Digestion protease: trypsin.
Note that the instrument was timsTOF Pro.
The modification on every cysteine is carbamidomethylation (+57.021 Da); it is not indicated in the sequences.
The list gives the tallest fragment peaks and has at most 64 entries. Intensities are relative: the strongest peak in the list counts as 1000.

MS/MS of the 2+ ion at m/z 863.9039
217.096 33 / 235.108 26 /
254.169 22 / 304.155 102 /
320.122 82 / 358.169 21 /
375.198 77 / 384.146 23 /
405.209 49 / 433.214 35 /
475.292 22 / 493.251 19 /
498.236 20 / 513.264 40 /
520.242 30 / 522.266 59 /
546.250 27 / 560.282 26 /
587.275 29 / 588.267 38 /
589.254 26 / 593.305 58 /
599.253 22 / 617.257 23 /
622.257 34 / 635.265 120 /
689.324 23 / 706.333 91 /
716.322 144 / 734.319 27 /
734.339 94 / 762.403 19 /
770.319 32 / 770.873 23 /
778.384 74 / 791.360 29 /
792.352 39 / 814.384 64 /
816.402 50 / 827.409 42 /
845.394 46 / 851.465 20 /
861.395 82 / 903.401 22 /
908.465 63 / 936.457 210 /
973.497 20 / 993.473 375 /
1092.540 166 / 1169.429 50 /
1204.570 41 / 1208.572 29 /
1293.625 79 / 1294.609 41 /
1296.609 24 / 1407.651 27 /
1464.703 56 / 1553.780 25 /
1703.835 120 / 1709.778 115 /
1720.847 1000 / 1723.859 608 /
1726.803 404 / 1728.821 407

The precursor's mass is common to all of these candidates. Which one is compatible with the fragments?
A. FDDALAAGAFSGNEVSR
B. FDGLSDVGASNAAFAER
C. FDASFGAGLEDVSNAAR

FDGLSDVGASNAAFAER, listed as B.

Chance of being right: 99%
Annotated peaks: y3+ 375.198 | y4+ 522.266 | y5+ 593.305 | y7+ 778.384 | y9+ 936.457 | y10+ 993.473 | y11+ 1092.540 | y13+ 1294.609 | y15+ 1464.703 | b3+ 320.122 | b4+ 433.214 | b5+ 520.242 | b6+ 635.265 | b7+ 734.339 | b8+ 791.360 | y3-NH3+ 358.169 | b6-H2O+ 617.257 | b7-H2O+ 716.322 | a2+ 235.108 | p+ 1726.803